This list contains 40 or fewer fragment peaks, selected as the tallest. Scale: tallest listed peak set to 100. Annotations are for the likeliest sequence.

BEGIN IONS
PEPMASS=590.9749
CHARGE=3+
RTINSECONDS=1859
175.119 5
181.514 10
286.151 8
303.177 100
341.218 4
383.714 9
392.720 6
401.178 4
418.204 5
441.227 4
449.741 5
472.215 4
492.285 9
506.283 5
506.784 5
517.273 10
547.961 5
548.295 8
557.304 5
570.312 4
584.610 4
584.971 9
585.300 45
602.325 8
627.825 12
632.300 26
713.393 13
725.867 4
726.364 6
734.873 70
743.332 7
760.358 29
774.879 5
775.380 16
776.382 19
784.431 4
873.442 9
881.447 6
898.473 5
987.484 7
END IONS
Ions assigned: y1 at 175.119; y2 at 303.177; y3 at 418.204; y4 at 517.273; y5 at 632.300; y6 at 760.358; y7 at 873.442; y8 at 987.484; y14^3 at 547.961; b2 at 286.151; b3 at 401.178; b4 at 472.215; b5 at 585.300; b6 at 713.393; b7 at 784.431; b7^2 at 392.720; b8 at 898.473; b8^2 at 449.741; b9^2 at 506.283; b10^2 at 570.312; b11^2 at 627.825; b13^2 at 734.873; y6-NH3 at 743.332; b7-H2O^2 at 383.714; b8-NH3 at 881.447; b8-NH3^2 at 441.227; b13-H2O^2 at 725.867; b13-NH3^2 at 726.364; a5 at 557.304; parent-H2O^3 at 584.971; b9^2+i at 506.784; y14^3+i at 548.295
Top hit: ERDALKANLQDVDQR, probability 98%
Theoretical neutral mass: 1769.9020 Da
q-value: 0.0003
Species: Chlamydomonas reinhardtii
Measured neutral mass: 1769.903 Da
Order not shown by the fragments: none

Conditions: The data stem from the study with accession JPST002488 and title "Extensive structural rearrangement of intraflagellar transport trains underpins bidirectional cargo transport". Organism: Chlamydomonas reinhardtii. Experimental condition: strain: CC-4422 (dhc1b-3, mt+); genotype: dhc1b-3 temperature-sensitive dynein-2 heavy chain mutant; material: cilia; treatment: 34 °C for 10 hours, in situ DSSO cross-linking; medium: Tris-acetate-phosphate (TAP); extract: DSSO cross-linked peptides, size exclusion chromatography fraction; fraction: SEC B12. The peptides result from digestion with trypsin. Run on Orbitrap Eclipse.